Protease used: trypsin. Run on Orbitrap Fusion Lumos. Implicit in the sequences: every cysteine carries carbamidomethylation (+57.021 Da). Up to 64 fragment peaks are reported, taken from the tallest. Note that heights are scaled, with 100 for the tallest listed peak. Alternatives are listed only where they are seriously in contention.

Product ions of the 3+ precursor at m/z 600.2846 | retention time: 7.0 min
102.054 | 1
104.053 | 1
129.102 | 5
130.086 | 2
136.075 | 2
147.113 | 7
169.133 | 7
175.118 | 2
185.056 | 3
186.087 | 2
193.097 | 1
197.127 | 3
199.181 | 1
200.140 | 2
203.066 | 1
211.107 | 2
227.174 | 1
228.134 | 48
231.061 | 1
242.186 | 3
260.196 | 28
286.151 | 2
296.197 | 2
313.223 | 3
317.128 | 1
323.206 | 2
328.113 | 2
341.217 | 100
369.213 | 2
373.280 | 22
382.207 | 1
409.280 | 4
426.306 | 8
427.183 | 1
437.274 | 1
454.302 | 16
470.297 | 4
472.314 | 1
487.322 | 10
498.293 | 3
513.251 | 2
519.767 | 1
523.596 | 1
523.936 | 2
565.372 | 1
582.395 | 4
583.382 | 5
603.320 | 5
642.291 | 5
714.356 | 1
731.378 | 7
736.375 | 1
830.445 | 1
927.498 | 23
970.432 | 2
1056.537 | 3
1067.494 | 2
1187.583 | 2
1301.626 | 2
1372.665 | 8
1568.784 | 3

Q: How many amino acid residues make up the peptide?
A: 16 residues in total.

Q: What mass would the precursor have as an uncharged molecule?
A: By the relation M = (m/z − 1.00728) × 3, M is 1797.832 Da.

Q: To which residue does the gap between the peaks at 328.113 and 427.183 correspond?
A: The gap equals 99.070 and corresponds to valine (V), which has a residue mass of 99.068.

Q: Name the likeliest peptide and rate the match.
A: DDPVANMEPVQGENKR - high, 99%

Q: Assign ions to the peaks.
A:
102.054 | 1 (immonium E)
104.053 | 1 (immonium M)
129.102 | 5 (?)
130.086 | 2 (?)
136.075 | 2 (?)
147.113 | 7 (?)
169.133 | 7 (?)
175.118 | 2 (y1)
185.056 | 3 (?)
186.087 | 2 (?)
193.097 | 1 (?)
197.127 | 3 (?)
199.181 | 1 (?)
200.140 | 2 (?)
203.066 | 1 (a2)
211.107 | 2 (?)
227.174 | 1 (?)
228.134 | 48 (?)
231.061 | 1 (b2)
242.186 | 3 (?)
260.196 | 28 (?)
286.151 | 2 (?)
296.197 | 2 (?)
313.223 | 3 (?)
317.128 | 1 (?)
323.206 | 2 (?)
328.113 | 2 (b3)
341.217 | 100 (?)
369.213 | 2 (?)
373.280 | 22 (?)
382.207 | 1 (?)
409.280 | 4 (?)
426.306 | 8 (?)
427.183 | 1 (b4)
437.274 | 1 (?)
454.302 | 16 (?)
470.297 | 4 (?)
472.314 | 1 (?)
487.322 | 10 (?)
498.293 | 3 (?)
513.251 | 2 (?)
519.767 | 1 (y9-H2O 2+)
523.596 | 1 (y14 3+)
523.936 | 2 (?)
565.372 | 1 (?)
582.395 | 4 (?)
583.382 | 5 (?)
603.320 | 5 (y5)
642.291 | 5 (?)
714.356 | 1 (y6-NH3)
731.378 | 7 (y6)
736.375 | 1 (y13 2+)
830.445 | 1 (y7)
927.498 | 23 (y8)
970.432 | 2 (?)
1056.537 | 3 (y9)
1067.494 | 2 (?)
1187.583 | 2 (y10)
1301.626 | 2 (y11)
1372.665 | 8 (y12)
1568.784 | 3 (y14)